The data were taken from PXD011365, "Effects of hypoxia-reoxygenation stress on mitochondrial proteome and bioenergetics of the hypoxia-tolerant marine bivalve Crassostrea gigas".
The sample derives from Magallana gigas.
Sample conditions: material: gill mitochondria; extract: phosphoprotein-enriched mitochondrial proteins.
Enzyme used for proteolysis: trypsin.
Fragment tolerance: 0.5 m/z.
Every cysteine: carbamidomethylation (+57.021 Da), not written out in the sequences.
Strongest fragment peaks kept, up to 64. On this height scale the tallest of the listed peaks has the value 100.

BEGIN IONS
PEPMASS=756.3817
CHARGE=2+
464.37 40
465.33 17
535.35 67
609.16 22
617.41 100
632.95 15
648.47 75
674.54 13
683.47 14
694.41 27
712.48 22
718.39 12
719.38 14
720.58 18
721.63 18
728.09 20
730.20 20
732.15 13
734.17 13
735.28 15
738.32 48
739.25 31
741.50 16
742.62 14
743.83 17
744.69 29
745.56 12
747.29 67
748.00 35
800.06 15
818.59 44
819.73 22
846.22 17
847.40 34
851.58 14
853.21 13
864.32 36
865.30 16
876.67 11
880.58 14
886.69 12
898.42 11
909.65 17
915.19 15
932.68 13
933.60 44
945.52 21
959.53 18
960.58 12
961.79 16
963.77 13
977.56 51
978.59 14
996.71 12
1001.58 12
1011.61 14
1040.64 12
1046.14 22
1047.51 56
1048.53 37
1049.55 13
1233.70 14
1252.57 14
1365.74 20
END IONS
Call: DYWNDGLIAGFIK
Est. probability: 0.99
Also possible: none close
Mods: none | Monoisotopic mass: 1510.7456 Da | Cleavages seen: 9 of 12 | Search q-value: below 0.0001 | Measured neutral mass: 1510.749 Da | Stretches of unproven order: D1-Y2, G6-L7, G10-F11
Fragment assignments:
- 464.37: y_4
- 535.35: y_5
- 648.47: y_6
- 818.59: y_8
- 933.60: y_9
- 1047.51: y_10
- 1233.70: y_11
- 617.41: y_11++
- 694.41: b_5
- 864.32: b_7
- 977.56: b_8
- 1252.57: b_11
- 1365.74: b_12
- 847.40: b_7-NH3
- 959.53: b_8-H2O
- 747.29: parent-H2O++
- 819.73: y_8 13C
- 865.30: b_7 13C
- 960.58: b_8-H2O 13C
- 978.59: b_8 13C